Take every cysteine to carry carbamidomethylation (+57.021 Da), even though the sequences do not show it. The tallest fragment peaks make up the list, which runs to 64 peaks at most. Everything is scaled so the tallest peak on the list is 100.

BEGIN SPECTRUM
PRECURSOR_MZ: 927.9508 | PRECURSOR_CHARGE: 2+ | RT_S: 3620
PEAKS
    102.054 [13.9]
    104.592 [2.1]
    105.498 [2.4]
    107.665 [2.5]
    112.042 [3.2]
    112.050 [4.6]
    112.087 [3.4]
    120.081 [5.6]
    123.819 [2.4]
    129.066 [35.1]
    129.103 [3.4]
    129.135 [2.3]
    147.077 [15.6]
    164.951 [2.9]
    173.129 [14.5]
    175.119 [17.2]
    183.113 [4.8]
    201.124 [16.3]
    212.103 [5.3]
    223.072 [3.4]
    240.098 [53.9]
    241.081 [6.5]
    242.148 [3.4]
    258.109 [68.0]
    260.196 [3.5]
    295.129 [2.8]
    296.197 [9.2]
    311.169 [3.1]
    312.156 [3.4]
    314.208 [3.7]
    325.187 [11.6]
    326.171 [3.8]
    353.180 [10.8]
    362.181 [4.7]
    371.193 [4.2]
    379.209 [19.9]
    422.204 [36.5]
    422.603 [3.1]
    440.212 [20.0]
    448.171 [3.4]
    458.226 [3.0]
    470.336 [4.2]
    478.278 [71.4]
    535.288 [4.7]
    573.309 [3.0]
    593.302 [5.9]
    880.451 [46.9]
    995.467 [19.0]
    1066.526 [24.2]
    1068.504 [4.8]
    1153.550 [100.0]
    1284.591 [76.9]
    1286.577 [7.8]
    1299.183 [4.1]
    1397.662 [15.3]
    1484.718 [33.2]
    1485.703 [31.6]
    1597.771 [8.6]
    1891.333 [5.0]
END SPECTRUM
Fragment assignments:
175.119	y1
379.209	y3
478.278	y4
593.302	y5
880.451	y8
1066.526	y10
1153.550	y11
1284.591	y12
1397.662	y13
1484.718	y14
258.109	b2
371.193	b3
458.226	b4
362.181	y3-17
240.098	b2-18
241.081	b2-17
353.180	b3-18
440.212	b4-18
102.054	a1
173.129	int(IS-28)
183.113	int(IS-18)
201.124	int(IS)
242.148	int(QI)
296.197	int(ISL-18)
314.208	int(ISL)
112.087	R-17 immonium
120.081	F immonium
Rank 1: EQISLMSADSSLDVGFR
Certainty: very strong, 99%
Modifications: none | Chemical formula: C78H127N21O29S | Error: +2.2 ppm | Backbone bonds with an ion: 11 of 16 | Residues the ladder does not order: E1-Q2, A8-D9, S10-L12, G15-F16

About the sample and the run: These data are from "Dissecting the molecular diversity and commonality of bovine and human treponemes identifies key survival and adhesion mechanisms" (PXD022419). Enzyme used for proteolysis: trypsin. Measurements were performed with Q Exactive as the instrument.